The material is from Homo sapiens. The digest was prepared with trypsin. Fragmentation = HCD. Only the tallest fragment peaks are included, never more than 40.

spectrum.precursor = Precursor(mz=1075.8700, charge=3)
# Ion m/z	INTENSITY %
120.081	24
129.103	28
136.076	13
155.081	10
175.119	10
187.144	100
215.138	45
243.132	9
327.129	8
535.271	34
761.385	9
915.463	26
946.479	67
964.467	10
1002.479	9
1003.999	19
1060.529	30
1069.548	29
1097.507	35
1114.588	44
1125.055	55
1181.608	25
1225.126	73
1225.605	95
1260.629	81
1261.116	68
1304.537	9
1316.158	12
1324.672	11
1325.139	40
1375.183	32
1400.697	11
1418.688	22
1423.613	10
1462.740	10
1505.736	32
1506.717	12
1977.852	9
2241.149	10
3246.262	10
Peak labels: 187.144 [a2], 1260.629 [y22^2], 1225.126 [y21^2], 946.479 [y16^2], 1125.055 [y19^2], 215.138 [b2], 1114.588 [y9], 1505.736 [y27^2], 1375.183 [y24^2], 1060.529 [y18^2], 1069.548 [precursor-18^3], 1181.608 [y20^2], 120.081 [imm(F)], 1418.688 [y25^2], 1003.999 [y17^2], 136.076 [imm(Y)], 1316.158 [y23-17^2], 1324.672 [y23^2], 175.119 [y1], 243.132 [internal-IE]
Candidate: TLSSSTQASIEIDSLYEGIDFYTSITRAR at M+1 - 90%
Formula: C140H222N36O51 | Matched intensity: 62% | Backbone bonds with an ion: 13 of 28 | Precursor neutral mass: 3224.588 Da (M+1 peak) | Order taken from the database: T1-L2, S14-D20, F21-A28